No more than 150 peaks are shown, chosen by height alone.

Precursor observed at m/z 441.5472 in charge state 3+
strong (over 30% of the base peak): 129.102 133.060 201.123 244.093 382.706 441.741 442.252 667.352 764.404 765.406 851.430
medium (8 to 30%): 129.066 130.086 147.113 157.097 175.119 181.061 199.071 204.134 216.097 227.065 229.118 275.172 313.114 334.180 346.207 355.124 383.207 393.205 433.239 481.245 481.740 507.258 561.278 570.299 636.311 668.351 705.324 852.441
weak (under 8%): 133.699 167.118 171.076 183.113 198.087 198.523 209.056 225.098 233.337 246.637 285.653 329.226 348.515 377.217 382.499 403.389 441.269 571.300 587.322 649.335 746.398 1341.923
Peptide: VEDQSPPHSAAGK
Reliability: very strong
Competing matches: nothing close
Modifications: none; Calculated monoisotopic mass: 1321.6262 Da; Error: -4.9 ppm; Explained intensity: 67%; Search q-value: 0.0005; Taxon: Marchantia polymorpha
Peak labels: 129.07 internal AG; 129.10 y1-H2O; 130.09 y1-NH3; 147.11 y1; 198.09 internal QS-H2O; 201.12 a2; 204.13 y2; 216.10 internal QS; 225.10 internal HS; 229.12 b2; 244.09 internal DQ; 275.17 y3; 285.65 y6++; 334.18 y7++; 346.21 y4; 382.71 y8++; 383.21 y8++ iso1; 433.24 y5; 481.25 y10-H2O++; 481.74 y10-NH3++; 561.28 internal PPHSAA; 570.30 y6; 571.30 y6 iso1; 649.34 y7-H2O; 667.35 y7; 668.35 y7 iso1; 746.40 y8-H2O; 764.40 y8; 765.41 y8 iso1; 851.43 y9; 852.44 y9 iso1

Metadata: Organism(s): Marchantia polymorpha. The peptides come from proteins digested with trypsin. Acquisition: HCD on Orbitrap Exploris 480.